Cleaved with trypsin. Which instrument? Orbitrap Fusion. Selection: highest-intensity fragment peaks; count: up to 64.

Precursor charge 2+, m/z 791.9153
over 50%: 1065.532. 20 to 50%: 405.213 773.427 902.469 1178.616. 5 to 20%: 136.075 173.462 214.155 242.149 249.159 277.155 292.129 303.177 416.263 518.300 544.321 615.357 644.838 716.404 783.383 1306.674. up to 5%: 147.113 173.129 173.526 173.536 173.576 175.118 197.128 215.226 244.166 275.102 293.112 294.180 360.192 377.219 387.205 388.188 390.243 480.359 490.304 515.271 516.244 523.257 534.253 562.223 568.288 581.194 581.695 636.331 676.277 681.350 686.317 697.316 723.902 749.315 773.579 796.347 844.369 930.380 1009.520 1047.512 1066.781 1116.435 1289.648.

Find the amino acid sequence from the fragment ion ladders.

The precursor sits at m/z 791.9153 with charge 2+, so the neutral mass is 1581.816 Da.

Here is the y series, read from the C-terminus and starting from water plus a proton (19.018):
y1 175.118: +156.100 = R
y2 303.177: +128.059 = Q
y3 416.263: +113.086 = L/I
y4 544.321: +128.058 = Q
y5 615.357: +71.036 = A
y6 716.404: +101.047 = T
y7 773.427: +57.023 = G
y8 902.469: +129.042 = E
y9 1065.532: +163.063 = Y
y10 1178.616: +113.084 = L/I
y11 1306.674: +128.058 = Q
Last y ion to MH+: 276.15 = a gap, perhaps L/I + Y

Stepping through the b ions from the N-terminus, beginning from a proton (1.007):
b2 277.155: +276.148 = a gap, perhaps L/I + Y
b3 405.213: +128.058 = Q
b4 518.300: +113.087 = L/I

That gives {276.148}QLYEGTAQLQR; these steps do not settle the rest. Leu and Ile weigh the same, so both are written L.

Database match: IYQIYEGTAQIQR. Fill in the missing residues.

IY accounts for the 276.148 gap (calc. 276.147).
The peptide's calculated mass is 1581.815 Da.

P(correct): 99%
Marked peaks:
1065.532	y9
405.213	b3
773.427	y7
1178.616	y10
902.469	y8
249.159	a2
277.155	b2
1306.674	y11
644.838	y11-H2O++
292.129	int(YQ)
136.075	imm Y
615.357	y5
544.321	y4
716.404	y6
518.300	b4
214.155	int(QI-CO)
303.177	y2
416.263	y3
242.149	int(QI)
175.118	y1
1289.648	y11-NH3
388.188	b3-NH3
490.304	a4
1047.512	y9-H2O
534.253	int(QIYE)
387.205	b3-H2O
377.219	a3
275.102	int(YE-H2O)
293.112	int(YE)